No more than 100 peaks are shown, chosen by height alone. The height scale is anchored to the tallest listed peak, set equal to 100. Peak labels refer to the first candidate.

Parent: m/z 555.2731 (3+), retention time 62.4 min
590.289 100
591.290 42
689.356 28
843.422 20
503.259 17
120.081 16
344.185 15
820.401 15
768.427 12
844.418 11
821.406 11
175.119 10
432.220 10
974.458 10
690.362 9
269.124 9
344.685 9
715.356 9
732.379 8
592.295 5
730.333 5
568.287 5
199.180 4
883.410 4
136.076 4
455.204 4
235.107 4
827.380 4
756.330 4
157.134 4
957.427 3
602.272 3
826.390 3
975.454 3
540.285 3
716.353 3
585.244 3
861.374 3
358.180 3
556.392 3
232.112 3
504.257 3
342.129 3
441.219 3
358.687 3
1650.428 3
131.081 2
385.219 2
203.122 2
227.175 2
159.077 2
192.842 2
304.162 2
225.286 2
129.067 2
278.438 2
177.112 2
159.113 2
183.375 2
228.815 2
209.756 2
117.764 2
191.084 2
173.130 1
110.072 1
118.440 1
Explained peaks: 120.08 -> immonium F, 131.08 -> internal-SA-CO, 159.08 -> internal-SA, 175.12 -> y1, 269.12 -> internal-PGN, 304.16 -> y2, 432.22 -> y3, 455.20 -> internal-PGNW, 503.26 -> y4, 568.29 -> b5, 590.29 -> y5, 591.29 -> y5 M+1, 592.30 -> y5 M+2, 602.27 -> internal-PGNWF, 689.36 -> y6, 690.36 -> y6 M+1, 715.36 -> b6, 716.35 -> b6 M+1, 730.33 -> internal-PGNWFQ, 820.40 -> y7, 821.41 -> y7 M+1, 826.39 -> b7-NH3, 843.42 -> b7, 844.42 -> b7 M+1, 957.43 -> b8-NH3, 974.46 -> b8, 975.45 -> b8 M+1
Plausible peptides:
* IPGNWFQMVSAQER at M+1, 90%
Molecular formula: C74H111N21O21S | Monoisotopic mass: 1661.7984 Da | Cleavages seen: 9 of 13 | Protein's organism: Homo sapiens | Measured neutral mass: 1662.797 Da (M+1 peak)

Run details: The sample analysed here came from Homo sapiens. Peptides were generated by digestion with trypsin. Peptide fragmentation: HCD.